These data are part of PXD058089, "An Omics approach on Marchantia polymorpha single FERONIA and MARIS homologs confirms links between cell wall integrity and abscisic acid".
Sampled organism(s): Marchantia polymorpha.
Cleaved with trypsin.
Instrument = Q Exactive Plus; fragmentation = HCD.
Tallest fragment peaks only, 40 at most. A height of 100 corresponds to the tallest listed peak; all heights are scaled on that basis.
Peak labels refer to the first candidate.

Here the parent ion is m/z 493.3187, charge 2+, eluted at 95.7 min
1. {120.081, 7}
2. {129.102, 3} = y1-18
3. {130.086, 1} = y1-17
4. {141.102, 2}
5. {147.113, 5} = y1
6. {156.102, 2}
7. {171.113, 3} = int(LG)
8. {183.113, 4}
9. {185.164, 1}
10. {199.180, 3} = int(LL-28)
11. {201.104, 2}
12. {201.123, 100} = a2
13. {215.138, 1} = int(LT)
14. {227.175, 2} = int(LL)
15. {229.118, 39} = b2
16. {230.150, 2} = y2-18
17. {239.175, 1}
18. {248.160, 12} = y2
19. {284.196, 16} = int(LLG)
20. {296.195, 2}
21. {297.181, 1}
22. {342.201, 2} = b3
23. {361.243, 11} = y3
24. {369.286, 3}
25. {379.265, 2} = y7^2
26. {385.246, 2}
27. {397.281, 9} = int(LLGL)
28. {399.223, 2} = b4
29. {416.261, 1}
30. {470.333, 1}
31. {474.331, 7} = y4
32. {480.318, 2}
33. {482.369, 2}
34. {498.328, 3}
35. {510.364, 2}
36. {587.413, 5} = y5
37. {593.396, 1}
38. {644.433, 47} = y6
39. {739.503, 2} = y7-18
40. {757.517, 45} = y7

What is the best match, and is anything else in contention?
DLLGLLLTK
Assignment confidence: almost certain, 99%

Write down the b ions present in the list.
b2, b3 and b4.

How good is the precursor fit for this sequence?
The theoretical m/z is 493.3182, which gives an error of +0.9 ppm.